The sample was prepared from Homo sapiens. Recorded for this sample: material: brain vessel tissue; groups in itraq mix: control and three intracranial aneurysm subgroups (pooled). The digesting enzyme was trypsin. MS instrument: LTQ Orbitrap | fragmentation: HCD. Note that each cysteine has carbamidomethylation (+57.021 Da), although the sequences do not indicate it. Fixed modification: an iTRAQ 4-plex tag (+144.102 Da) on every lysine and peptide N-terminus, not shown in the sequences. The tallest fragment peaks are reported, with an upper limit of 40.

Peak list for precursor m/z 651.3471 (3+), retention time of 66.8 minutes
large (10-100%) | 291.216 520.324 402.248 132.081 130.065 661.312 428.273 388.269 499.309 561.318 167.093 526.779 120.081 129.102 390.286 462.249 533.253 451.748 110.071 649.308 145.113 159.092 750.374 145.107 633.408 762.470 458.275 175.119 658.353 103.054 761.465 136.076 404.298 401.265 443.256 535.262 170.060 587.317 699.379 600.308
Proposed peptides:
- ALEEALEAKEEFER (prob. 0.90)
Monoisotopic mass: 1951.0142 Da; Precursor mass error: +2.7 ppm; Matched intensity: 12%; Cleavages seen: 5 of 13; From protein: Myosin-10 (MYH10, P35580); Neutral mass: 1951.019 Da
Fragment assignments:
- imm. F, 120.081
- y_1, 175.119
- b_3, 458.275
- y_7++, 526.779
- b_4, 587.317
- b_5, 658.353